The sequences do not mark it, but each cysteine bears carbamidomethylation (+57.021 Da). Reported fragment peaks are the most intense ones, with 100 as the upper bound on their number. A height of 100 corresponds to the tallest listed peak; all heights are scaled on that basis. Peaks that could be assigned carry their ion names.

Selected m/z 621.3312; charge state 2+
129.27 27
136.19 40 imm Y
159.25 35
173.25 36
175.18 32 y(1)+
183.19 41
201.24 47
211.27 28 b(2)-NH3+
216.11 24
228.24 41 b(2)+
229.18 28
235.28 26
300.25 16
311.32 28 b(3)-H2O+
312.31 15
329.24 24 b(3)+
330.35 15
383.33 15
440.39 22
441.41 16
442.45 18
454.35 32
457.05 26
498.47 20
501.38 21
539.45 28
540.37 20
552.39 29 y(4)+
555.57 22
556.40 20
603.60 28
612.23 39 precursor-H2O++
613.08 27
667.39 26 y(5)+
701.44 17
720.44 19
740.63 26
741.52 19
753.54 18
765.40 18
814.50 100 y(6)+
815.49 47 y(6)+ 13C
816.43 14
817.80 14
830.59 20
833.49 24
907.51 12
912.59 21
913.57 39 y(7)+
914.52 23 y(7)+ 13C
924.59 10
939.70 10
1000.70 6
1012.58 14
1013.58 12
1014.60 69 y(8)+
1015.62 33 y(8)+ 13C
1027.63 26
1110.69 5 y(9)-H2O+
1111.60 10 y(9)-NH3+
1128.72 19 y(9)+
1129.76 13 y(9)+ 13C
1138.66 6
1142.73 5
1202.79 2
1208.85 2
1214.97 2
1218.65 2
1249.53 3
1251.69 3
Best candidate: INTVFDTIYR (confidence 0.99)
Monoisotopic mass: 1240.6452 Da | Error: +2.1 ppm | Intensity explained: 40% | Bond coverage: 7 of 9 | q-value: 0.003 | Observed mass: 1240.648 Da

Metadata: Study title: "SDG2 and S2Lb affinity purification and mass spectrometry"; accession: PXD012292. The biological material was derived from Arabidopsis thaliana. Sample details: material: seedlings; time: 10 days old. Digestion enzyme: trypsin. Measurements were performed with Orbitrap Fusion as the instrument. Fragments were measured at unit resolution, so match them within 0.5 m/z.